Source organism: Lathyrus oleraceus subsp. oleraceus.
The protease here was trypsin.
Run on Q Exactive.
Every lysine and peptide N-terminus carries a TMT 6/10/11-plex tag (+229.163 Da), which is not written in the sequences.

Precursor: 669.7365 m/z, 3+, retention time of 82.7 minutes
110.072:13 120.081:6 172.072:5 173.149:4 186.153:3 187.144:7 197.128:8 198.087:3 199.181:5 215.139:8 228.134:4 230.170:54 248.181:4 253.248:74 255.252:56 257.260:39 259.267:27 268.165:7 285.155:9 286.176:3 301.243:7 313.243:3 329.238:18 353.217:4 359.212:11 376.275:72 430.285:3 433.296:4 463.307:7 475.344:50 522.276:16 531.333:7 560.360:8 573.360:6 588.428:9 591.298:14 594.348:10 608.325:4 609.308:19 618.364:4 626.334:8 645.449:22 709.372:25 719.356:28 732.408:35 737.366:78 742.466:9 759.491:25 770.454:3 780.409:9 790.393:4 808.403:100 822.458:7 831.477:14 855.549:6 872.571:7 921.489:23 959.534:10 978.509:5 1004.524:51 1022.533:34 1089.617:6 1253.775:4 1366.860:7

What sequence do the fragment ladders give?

For the precursor at m/z 669.7365 in charge state 3+, the neutral mass is 2006.188 Da.

y ladder, starting at 19.018 for water plus a proton, read from the C-terminus:
y1 376.275: +357.257 = K(+229.16)
y2 475.344: +99.069 = V
y3 588.428: +113.084 = L/I
y4 645.449: +57.021 = G
y5 759.491: +114.042 = N
y6 872.571: +113.080 = L/I
The gap from the last y ion to the whole peptide (MH+) is 1134.62, which corresponds to a gap of unknown composition

The b series goes from the N-terminus, and its starting value is a proton (1.007):
b1 359.212: +358.205 = E with the terminal +229.16
b2 522.276: +163.064 = Y
b3 609.308: +87.032 = S
b4 737.366: +128.058 = Q
b5 808.403: +71.037 = A
b6 921.489: +113.086 = L/I
b7 1022.533: +101.044 = T

Between the cleavages of b 1022.533 and y 872.571, by the precursor mass: 113.10 = L/I

The match is EYSQALTLLNGLVK (calculated mass 2006.182 Da). Note that the steps do not separate L from I.

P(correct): 99%
Fragment ions: 376.275 -> y1, 475.344 -> y2, 588.428 -> y3, 645.449 -> y4, 759.491 -> y5, 872.571 -> y6, 359.212 -> b1, 522.276 -> b2, 609.308 -> b3, 737.366 -> b4, 808.403 -> b5, 921.489 -> b6, 1022.533 -> b7, 742.466 -> y5-NH3, 855.549 -> y6-NH3, 591.298 -> b3-H2O, 719.356 -> b4-H2O, 790.393 -> b5-H2O, 1004.524 -> b7-H2O, 709.372 -> a4, 780.409 -> a5, 172.072 -> internal-NG, 187.144 -> internal-LT-CO, 197.128 -> internal-LT-H2O, 215.139 -> internal-LT, 228.134 -> internal-LN, 268.165 -> internal-ALT-H2O, 285.155 -> internal-LNG, 286.176 -> internal-ALT, 230.170 -> tag ion